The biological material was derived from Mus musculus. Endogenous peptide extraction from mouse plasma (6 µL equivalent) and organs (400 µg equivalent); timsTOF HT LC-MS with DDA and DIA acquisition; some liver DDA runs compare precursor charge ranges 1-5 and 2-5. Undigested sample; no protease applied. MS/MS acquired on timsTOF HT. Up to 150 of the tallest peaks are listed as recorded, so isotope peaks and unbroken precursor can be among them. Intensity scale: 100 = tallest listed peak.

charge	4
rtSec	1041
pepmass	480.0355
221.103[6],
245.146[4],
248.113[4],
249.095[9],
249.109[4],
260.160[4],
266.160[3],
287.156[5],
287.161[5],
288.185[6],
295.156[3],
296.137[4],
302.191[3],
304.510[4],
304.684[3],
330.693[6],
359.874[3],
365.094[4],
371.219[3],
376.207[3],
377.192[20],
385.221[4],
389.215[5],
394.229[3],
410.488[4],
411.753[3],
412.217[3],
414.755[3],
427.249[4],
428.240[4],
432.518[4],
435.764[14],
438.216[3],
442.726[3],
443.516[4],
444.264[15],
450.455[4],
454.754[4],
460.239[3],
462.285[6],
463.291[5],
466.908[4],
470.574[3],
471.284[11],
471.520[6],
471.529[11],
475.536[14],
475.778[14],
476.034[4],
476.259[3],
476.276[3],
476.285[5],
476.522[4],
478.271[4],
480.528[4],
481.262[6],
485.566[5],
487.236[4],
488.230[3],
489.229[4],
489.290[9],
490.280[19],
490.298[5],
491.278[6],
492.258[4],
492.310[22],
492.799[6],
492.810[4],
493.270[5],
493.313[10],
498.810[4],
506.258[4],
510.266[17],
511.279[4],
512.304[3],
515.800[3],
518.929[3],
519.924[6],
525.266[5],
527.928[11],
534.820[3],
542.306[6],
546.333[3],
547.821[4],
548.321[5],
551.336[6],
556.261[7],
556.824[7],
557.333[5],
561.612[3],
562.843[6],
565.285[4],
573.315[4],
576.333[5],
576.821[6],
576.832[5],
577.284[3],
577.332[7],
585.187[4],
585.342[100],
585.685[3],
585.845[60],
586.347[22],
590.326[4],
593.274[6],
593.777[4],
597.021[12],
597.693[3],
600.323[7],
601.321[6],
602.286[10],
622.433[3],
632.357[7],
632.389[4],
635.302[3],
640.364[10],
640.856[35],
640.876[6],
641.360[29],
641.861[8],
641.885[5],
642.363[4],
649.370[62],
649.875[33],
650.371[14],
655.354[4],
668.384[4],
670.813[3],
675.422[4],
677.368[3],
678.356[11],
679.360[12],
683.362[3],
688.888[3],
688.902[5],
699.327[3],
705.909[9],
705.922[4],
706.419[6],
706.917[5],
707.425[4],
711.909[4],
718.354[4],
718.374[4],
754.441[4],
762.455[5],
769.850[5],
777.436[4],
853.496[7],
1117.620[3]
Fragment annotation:
260.160  y2
435.764  y8²⁺
492.310  y9²⁺
556.824  y10²⁺
585.342  y11²⁺
649.370  y12²⁺
705.909  y13²⁺
762.455  y14²⁺
551.336  y15³⁺
597.021  y16³⁺
427.249  y4-NH3
853.496  y8-NH3
547.821  y10-H2O²⁺
548.321  y10-NH3²⁺
576.333  y11-H2O²⁺
576.821  y11-NH3²⁺
640.364  y12-H2O²⁺
640.856  y12-NH3²⁺
248.113  b2-H2O
249.095  b2-NH3
376.207  b3-H2O
377.192  b3-NH3
489.290  b4-H2O
490.280  b4-NH3
245.146  b4-H2O²⁺
394.229  b7-H2O²⁺
475.536  precursor-H2O⁴⁺
475.778  precursor-NH3⁴⁺
266.160  internal-HK
490.298  b4-H2O 13C
492.810  y9²⁺ 13C
576.832  y11-H2O²⁺ 13C
577.332  y11-H2O²⁺ 13C2
585.845  y11²⁺ 13C
586.347  y11²⁺ 13C2
641.360  y12-NH3²⁺ 13C
641.861  y12-NH3²⁺ 13C2
642.363  y12-NH3²⁺ 13C3
649.875  y12²⁺ 13C
650.371  y12²⁺ 13C2
Proposed peptide: QHKILQGELGGRRALLQ (almost certain)
Modifications: none | Molecular formula: C83H145N29O23 | Theoretical neutral mass: 1916.1068 Da | Share of listed intensity explained: 53% | Cleavages seen: 10 of 16 | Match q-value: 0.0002 | From protein: Spectrin beta chain (Sptbn4, Q8VIE5) | Position in protein: 696-712